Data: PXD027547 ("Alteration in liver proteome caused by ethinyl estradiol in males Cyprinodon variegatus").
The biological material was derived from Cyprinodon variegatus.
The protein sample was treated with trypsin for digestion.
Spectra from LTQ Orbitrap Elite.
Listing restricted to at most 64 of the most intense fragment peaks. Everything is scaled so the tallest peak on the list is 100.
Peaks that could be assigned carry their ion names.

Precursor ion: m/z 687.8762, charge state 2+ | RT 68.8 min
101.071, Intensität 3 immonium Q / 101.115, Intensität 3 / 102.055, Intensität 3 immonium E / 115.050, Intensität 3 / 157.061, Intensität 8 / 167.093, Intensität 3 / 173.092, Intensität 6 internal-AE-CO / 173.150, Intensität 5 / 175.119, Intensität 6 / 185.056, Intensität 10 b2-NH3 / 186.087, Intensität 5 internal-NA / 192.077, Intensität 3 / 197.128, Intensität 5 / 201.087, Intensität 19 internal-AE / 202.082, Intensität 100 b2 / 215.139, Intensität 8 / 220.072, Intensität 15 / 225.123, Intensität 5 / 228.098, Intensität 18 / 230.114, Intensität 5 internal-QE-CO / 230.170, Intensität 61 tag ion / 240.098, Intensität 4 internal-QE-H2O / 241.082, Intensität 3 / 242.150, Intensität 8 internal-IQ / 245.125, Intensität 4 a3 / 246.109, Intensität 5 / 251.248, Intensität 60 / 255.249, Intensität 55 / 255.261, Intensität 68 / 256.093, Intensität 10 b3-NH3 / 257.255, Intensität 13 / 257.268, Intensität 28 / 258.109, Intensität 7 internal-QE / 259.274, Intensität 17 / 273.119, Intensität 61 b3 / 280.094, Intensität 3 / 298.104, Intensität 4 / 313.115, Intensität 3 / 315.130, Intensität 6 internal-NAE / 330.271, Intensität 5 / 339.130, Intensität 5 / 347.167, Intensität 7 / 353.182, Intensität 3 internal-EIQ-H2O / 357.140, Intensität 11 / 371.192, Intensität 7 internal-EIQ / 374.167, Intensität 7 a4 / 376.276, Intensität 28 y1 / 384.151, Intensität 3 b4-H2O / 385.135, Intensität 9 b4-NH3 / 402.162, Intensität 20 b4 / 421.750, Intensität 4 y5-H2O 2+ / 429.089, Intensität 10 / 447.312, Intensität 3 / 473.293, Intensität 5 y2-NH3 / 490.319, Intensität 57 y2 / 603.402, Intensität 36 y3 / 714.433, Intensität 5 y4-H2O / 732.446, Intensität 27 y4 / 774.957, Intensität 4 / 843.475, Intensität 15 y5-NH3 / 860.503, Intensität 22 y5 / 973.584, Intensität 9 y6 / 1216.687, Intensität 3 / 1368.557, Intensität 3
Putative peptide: SNAEIQEINK(tmt) (firm)
Precursor error: +1.8 ppm; Taxon: Cyprinodon variegatus